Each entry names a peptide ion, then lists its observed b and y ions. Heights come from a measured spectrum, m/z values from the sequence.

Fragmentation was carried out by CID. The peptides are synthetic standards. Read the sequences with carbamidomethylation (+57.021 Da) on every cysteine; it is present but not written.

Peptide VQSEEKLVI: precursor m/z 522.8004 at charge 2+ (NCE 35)
228.134 22 b2
231.170 9 y2
301.200 1 y5²⁺
315.166 2 b3
344.254 1 y3
351.177 1 b6²⁺
407.719 21 b7²⁺
409.237 1 y7²⁺
444.209 14 b4
457.253 100 b8²⁺
472.349 2 y4
473.266 5 y8²⁺
573.251 5 b5
601.392 4 y5
701.346 5 b6
730.435 5 y6
814.430 35 b7
817.467 63 y7
913.499 53 b8
945.525 1 y8

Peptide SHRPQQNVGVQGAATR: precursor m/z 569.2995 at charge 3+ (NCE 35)
174.106 1 y3²⁺
175.119 2 y1
191.103 1 b3²⁺
209.624 1 y4²⁺
225.098 8 b2
238.135 1 y5²⁺
276.167 3 y2
302.164 3 y6²⁺
347.204 7 y3
351.698 2 y7²⁺
367.688 5 b6²⁺
380.209 1 y8²⁺
381.199 14 b3
418.241 8 y4
424.710 46 b7²⁺
429.743 3 y9²⁺
474.244 98 b8²⁺
475.262 65 y5
478.252 1 b4
486.765 4 y10²⁺
502.755 31 b9²⁺
552.289 100 b10²⁺
603.321 52 y6
606.311 4 b5
614.823 1 y12²⁺
616.318 34 b11²⁺
644.829 8 b12²⁺
663.350 13 y13²⁺
680.347 9 b13²⁺
702.389 13 y7
715.866 5 b14²⁺
734.369 4 b6
741.400 37 y14²⁺
759.411 81 y8
766.390 3 b15²⁺
809.930 1 y15²⁺
848.412 5 b7
858.479 6 y9
947.481 5 b8
972.522 3 y10
1004.502 4 b9
1100.581 1 y11
1103.570 5 b10
1228.639 1 y12
1231.629 1 b11

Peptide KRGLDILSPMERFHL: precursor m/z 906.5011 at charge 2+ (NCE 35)
269.161 1 y2
285.203 1 b2
342.225 1 b3
416.229 1 y3
442.272 1 b8²⁺
455.309 1 b4
465.237 1 y7²⁺
556.318 1 b10²⁺
565.295 1 y9²⁺
570.336 11 b5
572.330 1 y4
679.350 2 y11²⁺
683.420 14 b6
698.890 1 b12²⁺
701.373 2 y5
764.403 1 y13²⁺
772.424 2 b13²⁺
796.504 3 b7
832.413 67 y6
840.954 100 b14²⁺
883.536 3 b8
929.466 1 y7
980.589 1 b9
1016.498 1 y8
1111.629 4 b10
1129.582 6 y9
1240.672 1 b11
1242.666 7 y10
1357.693 1 y11
1396.773 1 b12
1470.777 1 y12
1527.799 1 y13
1543.841 1 b13
1680.900 1 b14
1683.900 1 y14

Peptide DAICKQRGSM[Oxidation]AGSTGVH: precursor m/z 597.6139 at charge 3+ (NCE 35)
187.071 5 b2
207.111 1 y4²⁺
250.627 1 y5²⁺
255.145 7 y2
279.138 1 y6²⁺
300.155 11 b3
312.167 3 y3
388.174 2 y8²⁺
413.214 3 y4
436.724 5 b7²⁺
460.186 11 b4
460.201 11 y10²⁺
465.235 4 b8²⁺
500.246 5 y5
508.751 5 b9²⁺
538.251 35 y11²⁺
557.268 16 y6
582.268 28 b10²⁺
588.281 52 b5
602.280 5 y12²⁺
617.787 4 b11²⁺
628.305 11 y7
666.328 34 y13²⁺
689.814 4 b13²⁺
716.340 14 b6
740.338 7 b14²⁺
746.343 92 y14²⁺
768.848 15 b15²⁺
775.340 5 y8
802.885 19 y15²⁺
818.383 100 b16²⁺
838.404 1 y16²⁺
862.372 1 y9
872.441 3 b7
919.394 4 y10
929.462 1 b8
1016.494 1 b9
1163.530 1 b10
1203.553 1 y12
1234.567 1 b11
1291.588 1 b12
1536.689 1 b15

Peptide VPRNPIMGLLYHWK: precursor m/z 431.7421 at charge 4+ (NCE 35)
147.113 1 y1
157.422 1 y3³⁺
167.100 1 y2²⁺
177.118 1 b3²⁺
197.128 1 b2
211.776 1 y4³⁺
234.140 2 b4²⁺
249.471 1 y5³⁺
282.666 9 b5²⁺
306.173 1 y7³⁺
317.161 4 y4²⁺
333.192 2 y2
339.208 11 b6²⁺
349.853 2 y8³⁺
353.230 1 b3
373.703 2 y5²⁺
387.548 1 y9³⁺
404.729 3 b7²⁺
419.899 3 y10³⁺
457.913 1 y11³⁺
458.756 11 y7²⁺
467.272 8 b4
470.251 1 y3
489.781 2 b9²⁺
524.276 100 y8²⁺
526.619 1 b13³⁺
542.298 27 y13³⁺
546.323 1 b10²⁺
564.325 1 b5
580.818 1 y9²⁺
627.855 1 b11²⁺
629.344 1 y10²⁺
633.314 4 y4
677.409 1 b6
696.384 1 b12²⁺
746.398 3 y5
764.416 1 y12²⁺
789.424 1 b13²⁺
812.943 1 y13²⁺
859.482 1 y6
865.471 1 b8
916.504 1 y7
978.555 1 b9
1047.544 1 y8
1160.629 1 y9